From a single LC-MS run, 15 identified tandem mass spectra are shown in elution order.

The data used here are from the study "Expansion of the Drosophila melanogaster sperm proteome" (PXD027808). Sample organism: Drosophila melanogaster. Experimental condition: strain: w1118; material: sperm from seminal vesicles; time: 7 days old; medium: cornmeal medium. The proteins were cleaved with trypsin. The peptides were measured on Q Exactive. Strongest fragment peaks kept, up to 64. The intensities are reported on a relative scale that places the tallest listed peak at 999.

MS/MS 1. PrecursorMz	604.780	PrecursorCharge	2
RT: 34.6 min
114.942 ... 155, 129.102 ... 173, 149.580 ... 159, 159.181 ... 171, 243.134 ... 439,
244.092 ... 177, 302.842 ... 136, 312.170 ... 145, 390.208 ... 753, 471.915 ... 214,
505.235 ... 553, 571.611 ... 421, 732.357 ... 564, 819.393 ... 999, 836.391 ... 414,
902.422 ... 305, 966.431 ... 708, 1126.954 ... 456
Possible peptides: {"IEM[+15.9949]SNLDGTGR": 0.99}
Mods: oxidation on M3; Explained intensity: 58%; Protein: Nidogen (Ndg, A1Z877)
Explained peaks: b2 243.134; y4 390.208; y5 505.235; y7 732.357; y8 819.393; y9 966.431

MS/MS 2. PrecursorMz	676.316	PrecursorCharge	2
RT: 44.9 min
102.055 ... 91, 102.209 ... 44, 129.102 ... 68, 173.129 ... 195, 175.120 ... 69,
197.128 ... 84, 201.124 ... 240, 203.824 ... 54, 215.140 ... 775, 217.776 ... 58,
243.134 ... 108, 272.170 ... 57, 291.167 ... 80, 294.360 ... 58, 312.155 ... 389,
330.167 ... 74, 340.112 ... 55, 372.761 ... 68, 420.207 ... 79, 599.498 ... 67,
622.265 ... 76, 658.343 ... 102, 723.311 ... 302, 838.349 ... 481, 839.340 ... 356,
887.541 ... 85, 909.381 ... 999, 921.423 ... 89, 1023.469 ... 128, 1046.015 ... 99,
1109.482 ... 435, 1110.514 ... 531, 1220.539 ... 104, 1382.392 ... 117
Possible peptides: {"EISLADTSDEGSK": 0.99}
Mods: none; Explained intensity: 66%
Explained peaks: a1 102.055; y1-H2O 129.102; internal IS-CO 173.129; internal IS 201.124; a2 215.140; b2 243.134; y3 291.167; b3-H2O 312.155; b3 330.167; y4 420.207; y6 622.265; y7 723.311; y8 838.349; y9 909.381; y11 1109.482

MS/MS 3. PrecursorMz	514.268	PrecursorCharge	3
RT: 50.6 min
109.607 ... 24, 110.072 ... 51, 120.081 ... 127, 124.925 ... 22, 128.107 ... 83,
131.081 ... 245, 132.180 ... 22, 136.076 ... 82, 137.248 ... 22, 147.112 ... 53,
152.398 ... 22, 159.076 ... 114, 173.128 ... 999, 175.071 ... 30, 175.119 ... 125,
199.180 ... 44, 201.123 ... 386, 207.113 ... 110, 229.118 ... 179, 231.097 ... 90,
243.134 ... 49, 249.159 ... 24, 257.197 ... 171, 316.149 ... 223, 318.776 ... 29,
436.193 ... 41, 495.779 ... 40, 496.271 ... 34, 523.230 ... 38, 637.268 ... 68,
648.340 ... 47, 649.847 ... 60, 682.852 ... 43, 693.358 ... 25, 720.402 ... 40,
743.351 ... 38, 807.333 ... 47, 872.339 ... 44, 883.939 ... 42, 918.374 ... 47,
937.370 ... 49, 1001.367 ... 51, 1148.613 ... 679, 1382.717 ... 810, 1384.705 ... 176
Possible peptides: {"SASFSAGGRPVYSVR": 0.90}
Mods: none; Explained intensity: 41%; Protein: Uncharacterized protein (CG2164, Q8IMJ2)
Explained peaks: Imm-F 120.081; a2 131.081; Imm-Y 136.076; b2 159.076; y1 175.119; y9++ 495.779; y12++ 648.340; y13-H2O++ 682.852; y6 720.402; y11 1148.613; y13 1382.717

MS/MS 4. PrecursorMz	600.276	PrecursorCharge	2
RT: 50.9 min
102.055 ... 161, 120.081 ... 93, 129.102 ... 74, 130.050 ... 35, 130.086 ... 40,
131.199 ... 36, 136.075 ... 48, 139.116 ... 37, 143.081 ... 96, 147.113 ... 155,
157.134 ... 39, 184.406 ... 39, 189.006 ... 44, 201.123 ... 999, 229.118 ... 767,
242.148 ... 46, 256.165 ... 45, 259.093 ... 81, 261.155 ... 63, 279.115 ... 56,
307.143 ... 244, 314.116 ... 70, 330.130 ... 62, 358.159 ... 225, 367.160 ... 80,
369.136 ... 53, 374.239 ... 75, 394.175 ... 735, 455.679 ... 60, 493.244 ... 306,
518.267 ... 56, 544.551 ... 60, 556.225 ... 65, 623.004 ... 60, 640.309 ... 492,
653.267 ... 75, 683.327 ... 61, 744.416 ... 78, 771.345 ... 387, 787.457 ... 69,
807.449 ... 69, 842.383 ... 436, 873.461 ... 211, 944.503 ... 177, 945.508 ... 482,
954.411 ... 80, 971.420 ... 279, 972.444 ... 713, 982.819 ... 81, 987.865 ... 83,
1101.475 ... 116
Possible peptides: {"VEEAMFVSC[+57.0215]K": 0.99}
Mods: carbamidomethylation on C9; Explained intensity: 63%; Protein: Dynein heavy chain at 16F (Dhc16F, Q9VWZ3)
Explained peaks: Imm-E 102.055; Imm-F 120.081; y1-H2O 129.102; y1-NH3 130.086; y1 147.113; a2 201.123; b2 229.118; internal EE 259.093; internal MF 279.115; y2 307.143; internal EEA 330.130; b3 358.159; y3 394.175; y4 493.244; y5 640.309; y6 771.345; y7 842.383; y8-NH3 954.411; y8 971.420

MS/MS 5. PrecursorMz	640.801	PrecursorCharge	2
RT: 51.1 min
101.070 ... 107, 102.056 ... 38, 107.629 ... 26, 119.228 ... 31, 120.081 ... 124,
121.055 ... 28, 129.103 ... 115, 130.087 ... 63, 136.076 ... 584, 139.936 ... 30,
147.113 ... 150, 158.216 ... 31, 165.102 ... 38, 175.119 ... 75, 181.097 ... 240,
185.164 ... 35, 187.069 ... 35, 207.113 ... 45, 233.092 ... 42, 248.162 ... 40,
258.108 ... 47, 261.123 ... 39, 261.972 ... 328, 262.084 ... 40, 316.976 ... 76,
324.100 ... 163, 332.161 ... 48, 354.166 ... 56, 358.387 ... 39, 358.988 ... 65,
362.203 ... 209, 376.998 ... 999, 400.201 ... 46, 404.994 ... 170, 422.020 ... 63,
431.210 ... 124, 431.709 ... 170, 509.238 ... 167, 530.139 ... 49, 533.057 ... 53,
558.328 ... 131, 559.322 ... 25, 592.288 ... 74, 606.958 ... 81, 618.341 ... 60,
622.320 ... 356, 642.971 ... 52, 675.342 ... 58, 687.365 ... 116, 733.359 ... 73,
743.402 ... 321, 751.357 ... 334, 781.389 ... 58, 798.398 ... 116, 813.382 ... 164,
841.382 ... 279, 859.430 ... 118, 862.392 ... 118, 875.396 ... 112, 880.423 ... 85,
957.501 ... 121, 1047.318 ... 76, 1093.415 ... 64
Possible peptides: {"YC[+57.0215]VDPLNTGNK": 0.90}
Mods: carbamidomethylation on C2; Explained intensity: 19%
Explained peaks: y1-H2O 129.103; y1-NH3 130.087; Imm-Y 136.076; y1 147.113; b2 324.100; y7 743.402; y9 957.501

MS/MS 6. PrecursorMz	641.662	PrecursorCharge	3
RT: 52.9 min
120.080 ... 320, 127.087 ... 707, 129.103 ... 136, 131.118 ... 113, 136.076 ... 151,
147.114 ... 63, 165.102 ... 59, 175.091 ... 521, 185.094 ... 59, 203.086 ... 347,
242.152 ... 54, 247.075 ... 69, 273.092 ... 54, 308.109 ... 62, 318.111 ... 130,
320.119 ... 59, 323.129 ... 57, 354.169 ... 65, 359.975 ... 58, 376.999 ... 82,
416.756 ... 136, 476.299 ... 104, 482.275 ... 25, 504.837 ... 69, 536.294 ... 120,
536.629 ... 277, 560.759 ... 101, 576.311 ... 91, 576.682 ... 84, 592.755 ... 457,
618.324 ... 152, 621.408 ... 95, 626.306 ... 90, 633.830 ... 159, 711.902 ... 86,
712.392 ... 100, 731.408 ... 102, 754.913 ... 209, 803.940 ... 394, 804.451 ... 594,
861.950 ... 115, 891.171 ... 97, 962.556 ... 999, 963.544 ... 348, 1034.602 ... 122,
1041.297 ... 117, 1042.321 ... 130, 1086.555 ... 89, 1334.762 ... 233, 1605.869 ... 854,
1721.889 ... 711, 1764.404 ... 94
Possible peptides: {"AMDPSSSTLAPLHRPGASK": 0.90}
Mods: none; Explained intensity: 33%
Explained peaks: y1-H2O 129.103; y1 147.114; a2 175.091; b2 203.086; b3 318.111; y15++ 754.913; y9 962.556; y13 1334.762; y16 1605.869

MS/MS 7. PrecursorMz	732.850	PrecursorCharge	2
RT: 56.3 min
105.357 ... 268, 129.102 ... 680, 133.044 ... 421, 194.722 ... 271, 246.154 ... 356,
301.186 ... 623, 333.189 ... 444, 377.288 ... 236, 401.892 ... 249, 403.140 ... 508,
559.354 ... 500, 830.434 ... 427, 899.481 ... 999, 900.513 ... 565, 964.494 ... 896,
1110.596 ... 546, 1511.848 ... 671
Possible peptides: {"C[+57.0215]NQVM[+15.9949]QELLSAR": 0.90}
Mods: carbamidomethylation on C1 and oxidation on M5; Explained intensity: 26%
Explained peaks: a1 133.044; y2 246.154; y3 333.189; b3 403.140; y5 559.354

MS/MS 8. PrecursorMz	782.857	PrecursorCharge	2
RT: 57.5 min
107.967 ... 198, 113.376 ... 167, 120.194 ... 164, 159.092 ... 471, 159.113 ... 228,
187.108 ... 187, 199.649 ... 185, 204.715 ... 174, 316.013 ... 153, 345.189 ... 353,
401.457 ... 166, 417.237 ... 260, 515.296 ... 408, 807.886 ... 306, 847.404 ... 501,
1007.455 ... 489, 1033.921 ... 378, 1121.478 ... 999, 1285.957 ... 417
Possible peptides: {"SVAWNC[+57.0215]AETEELR": 0.90}
Mods: carbamidomethylation on C6; Explained intensity: 51%; Protein: Rhea, isoform B (rhea, Q9VSL8)
Explained peaks: Imm-W 159.092; a2 159.113; b2 187.108; y3 417.237; y7 847.404; y8 1007.455; y9 1121.478

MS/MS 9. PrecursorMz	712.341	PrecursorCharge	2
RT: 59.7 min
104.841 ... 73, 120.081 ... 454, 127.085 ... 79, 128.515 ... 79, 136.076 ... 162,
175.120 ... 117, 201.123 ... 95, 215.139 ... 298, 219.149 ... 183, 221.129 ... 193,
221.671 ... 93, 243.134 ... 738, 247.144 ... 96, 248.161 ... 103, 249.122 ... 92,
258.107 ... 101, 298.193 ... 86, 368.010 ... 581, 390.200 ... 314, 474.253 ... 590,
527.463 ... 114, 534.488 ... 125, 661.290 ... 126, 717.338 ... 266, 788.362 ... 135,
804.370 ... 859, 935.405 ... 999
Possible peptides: {"LEFVMSGGEPETK": 0.99}
Mods: none; Explained intensity: 69%; Protein: Dynein, axonemal, heavy chain 3, isoform D (Dnah3, Q9VZ77)
Explained peaks: Imm-F 120.081; a2 215.139; internal FV-CO 219.149; b2 243.134; internal FV 247.144; y2 248.161; b3 390.200; y4 474.253; y7 717.338; y8 804.370; y9 935.405

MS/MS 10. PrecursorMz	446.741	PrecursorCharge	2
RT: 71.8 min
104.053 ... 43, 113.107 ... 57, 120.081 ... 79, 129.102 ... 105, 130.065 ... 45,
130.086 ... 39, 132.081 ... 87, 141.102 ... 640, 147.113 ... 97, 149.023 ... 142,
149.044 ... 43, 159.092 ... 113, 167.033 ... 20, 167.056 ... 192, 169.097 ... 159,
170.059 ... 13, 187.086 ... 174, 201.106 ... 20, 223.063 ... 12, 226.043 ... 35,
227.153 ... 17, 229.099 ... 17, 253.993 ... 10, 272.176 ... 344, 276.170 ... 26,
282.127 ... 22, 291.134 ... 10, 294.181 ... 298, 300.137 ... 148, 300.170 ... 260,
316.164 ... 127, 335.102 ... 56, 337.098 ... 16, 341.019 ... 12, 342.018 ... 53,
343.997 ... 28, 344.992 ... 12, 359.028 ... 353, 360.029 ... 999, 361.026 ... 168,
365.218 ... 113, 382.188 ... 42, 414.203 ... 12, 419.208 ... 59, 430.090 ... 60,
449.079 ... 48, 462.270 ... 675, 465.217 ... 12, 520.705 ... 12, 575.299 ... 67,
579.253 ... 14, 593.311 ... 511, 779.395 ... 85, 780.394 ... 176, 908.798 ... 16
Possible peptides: {"LWMPAFK": 0.99}
Mods: none; Explained intensity: 44%; Protein: Male fertility factor kl5 (kl-5, Q5LJN5)
Explained peaks: Imm-M 104.053; Imm-F 120.081; y1-H2O 129.102; y1-NH3 130.086; y1 147.113; Imm-W 159.092; a2 272.176; y2-H2O 276.170; y2 294.181; internal MPA 300.137; b2 300.170; internal PAF 316.164; y3 365.218; y4 462.270; y5 593.311; y6 779.395

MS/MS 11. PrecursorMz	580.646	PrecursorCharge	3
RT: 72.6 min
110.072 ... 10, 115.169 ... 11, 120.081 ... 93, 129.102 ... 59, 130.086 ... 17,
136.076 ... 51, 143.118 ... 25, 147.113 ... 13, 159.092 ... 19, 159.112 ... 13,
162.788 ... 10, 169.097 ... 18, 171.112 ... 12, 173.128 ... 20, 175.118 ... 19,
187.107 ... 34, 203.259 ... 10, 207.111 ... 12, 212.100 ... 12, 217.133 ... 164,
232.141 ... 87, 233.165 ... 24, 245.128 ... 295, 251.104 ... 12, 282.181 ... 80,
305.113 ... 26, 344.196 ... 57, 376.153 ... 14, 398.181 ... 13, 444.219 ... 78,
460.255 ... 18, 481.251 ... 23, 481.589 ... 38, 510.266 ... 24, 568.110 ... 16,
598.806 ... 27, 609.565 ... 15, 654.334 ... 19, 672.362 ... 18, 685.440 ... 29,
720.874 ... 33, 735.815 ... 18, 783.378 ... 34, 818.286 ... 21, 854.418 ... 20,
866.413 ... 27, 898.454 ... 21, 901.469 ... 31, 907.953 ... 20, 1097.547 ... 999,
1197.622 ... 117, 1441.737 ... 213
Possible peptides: {"VSIPFVPGGWQKPDGR": 0.90}
Mods: none; Explained intensity: 67%; Protein: Terribly reduced optic lobes, isoform BD (trol, A0ACD4DAU3)
Explained peaks: Imm-F 120.081; Imm-W 159.092; a2 159.112; b2-H2O 169.097; y1 175.118; b2 187.107; internal PGG 212.100; internal PF-CO 217.133; y2 232.141; internal PF 245.128; b3-H2O 282.181; internal PFV 344.196; internal PGGW 398.181; y4 444.219; y11++ 598.806; internal PGGWQK 654.334; y13++ 720.874; y10 1097.547

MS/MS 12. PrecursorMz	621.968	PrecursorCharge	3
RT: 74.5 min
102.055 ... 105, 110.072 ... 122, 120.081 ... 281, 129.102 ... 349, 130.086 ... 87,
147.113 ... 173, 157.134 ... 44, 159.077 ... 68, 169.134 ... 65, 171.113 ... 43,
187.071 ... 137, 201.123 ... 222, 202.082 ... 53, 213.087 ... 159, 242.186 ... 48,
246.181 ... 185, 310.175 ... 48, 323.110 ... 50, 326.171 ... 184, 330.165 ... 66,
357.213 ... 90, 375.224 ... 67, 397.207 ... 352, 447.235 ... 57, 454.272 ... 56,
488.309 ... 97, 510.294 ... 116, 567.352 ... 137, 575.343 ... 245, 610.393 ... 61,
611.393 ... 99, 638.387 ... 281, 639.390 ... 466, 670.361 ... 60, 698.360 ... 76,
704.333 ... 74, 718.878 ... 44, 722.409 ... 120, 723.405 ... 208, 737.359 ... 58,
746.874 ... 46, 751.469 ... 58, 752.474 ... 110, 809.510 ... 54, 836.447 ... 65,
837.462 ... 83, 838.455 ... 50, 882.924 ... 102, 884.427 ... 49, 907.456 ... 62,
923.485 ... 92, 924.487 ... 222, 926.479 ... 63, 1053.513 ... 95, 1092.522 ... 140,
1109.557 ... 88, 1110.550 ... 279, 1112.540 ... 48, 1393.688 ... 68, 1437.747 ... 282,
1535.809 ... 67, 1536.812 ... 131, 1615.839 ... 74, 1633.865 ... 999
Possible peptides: {"VSGFHGIIDSFEQHYK": 0.90}
Mods: none; Explained intensity: 19%
Explained peaks: Imm-E 102.055; Imm-H 110.072; Imm-F 120.081; y1-H2O 129.102; y1-NH3 130.086; y1 147.113; y2 310.175; y3 447.235; b7 698.360; y5 704.333; y12++ 737.359; y15++ 882.924; b9 926.479
Probable co-eluting peptide: KLPDIAIGESNFSLEVK (3+, m/z 620.68): b2 242.186; y2 246.181; y3 375.224; y4 488.309; b5 567.352; y5 575.343; b6 638.387; y6 722.409; b7 751.469; y7 836.447; y8 923.485

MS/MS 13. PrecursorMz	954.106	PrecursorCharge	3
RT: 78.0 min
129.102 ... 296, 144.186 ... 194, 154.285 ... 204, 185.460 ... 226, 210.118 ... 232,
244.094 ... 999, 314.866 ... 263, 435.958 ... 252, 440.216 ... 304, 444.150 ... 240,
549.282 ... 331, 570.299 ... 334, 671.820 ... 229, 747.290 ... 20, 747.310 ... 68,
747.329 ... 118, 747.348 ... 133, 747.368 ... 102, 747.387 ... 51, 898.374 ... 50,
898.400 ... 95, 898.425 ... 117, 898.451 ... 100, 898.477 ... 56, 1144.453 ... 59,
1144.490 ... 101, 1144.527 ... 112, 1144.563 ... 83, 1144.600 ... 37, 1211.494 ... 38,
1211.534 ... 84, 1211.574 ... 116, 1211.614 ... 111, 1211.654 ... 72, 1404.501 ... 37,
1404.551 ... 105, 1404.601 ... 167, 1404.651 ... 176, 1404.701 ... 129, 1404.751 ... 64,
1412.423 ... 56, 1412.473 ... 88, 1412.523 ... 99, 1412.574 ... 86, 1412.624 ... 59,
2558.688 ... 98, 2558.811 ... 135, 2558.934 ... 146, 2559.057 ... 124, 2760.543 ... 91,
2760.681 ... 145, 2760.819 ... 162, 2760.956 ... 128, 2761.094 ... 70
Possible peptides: {"RVAQDPTEVTNMNPYSFYDELQDK": 0.90}
Mods: none; Explained intensity: 25%; Protein: Male fertility factor kl5 (kl-5, Q5LJN5)
Explained peaks: y1-H2O 129.102; b8-H2O++ 440.216; b10++ 549.282; b5 570.299; b12++ 671.820; y6 747.348; y9 1144.527; b11 1211.614; y11 1404.651

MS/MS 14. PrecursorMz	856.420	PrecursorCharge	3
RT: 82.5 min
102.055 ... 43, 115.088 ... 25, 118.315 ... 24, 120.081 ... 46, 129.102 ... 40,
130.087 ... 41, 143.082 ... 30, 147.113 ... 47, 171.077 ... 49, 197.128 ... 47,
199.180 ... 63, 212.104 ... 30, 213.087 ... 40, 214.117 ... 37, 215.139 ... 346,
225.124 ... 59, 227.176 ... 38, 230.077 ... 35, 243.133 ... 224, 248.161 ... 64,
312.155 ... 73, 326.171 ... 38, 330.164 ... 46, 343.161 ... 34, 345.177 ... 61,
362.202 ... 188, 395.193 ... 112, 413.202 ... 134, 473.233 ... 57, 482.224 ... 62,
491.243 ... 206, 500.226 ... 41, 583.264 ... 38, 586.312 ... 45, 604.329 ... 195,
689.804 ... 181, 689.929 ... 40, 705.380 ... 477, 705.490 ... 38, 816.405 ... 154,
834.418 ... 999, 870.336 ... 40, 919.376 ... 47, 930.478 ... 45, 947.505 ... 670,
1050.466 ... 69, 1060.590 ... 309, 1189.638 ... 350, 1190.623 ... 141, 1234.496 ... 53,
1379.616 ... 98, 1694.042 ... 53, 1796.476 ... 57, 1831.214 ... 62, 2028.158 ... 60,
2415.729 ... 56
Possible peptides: {"ELSTSTGNM[+15.9949]LDNVELIETLENTK": 0.99}
Mods: oxidation on M9; Explained intensity: 79%
Explained peaks: a1 102.055; y1-H2O 129.102; y1-NH3 130.087; y1 147.113; internal LI-CO 199.180; internal NV 214.117; a2 215.139; b2-H2O 225.124; internal LI 227.176; internal DN 230.077; b2 243.133; y2 248.161; b3-H2O 312.155; b3 330.164; internal LDN 343.161; y3-NH3 345.177; y3 362.202; b4-H2O 413.202; y4-H2O 473.233; y4 491.243; b5-H2O 500.226; y5-H2O 586.312; y5 604.329; y6 705.380; y7-H2O 816.405; y7 834.418; b9-H2O 919.376; y8-NH3 930.478; y8 947.505; b10 1050.466; y9 1060.590; y10 1189.638

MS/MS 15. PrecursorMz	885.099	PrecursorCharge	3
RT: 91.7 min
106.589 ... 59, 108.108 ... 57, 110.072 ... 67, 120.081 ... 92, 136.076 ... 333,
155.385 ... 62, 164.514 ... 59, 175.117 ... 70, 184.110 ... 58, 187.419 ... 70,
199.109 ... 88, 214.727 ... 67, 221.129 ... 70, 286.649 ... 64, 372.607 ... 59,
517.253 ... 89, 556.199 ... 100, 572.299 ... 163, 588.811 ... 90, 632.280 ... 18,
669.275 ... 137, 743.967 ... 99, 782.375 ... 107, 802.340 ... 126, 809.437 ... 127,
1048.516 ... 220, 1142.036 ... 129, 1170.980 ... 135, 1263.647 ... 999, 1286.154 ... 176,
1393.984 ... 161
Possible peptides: {"DSDTHILASLDDIQTLLDDHIM[+15.9949]R": 0.90}
Mods: oxidation on M22; Explained intensity: 20%; Protein: Dynein, axonemal, heavy chain 3, isoform D (Dnah3, Q9VZ77)
Explained peaks: Imm-H 110.072; y1 175.117; y4++ 286.649; b5 556.199; y4 572.299; b6 669.275; b7 782.375; y6 802.340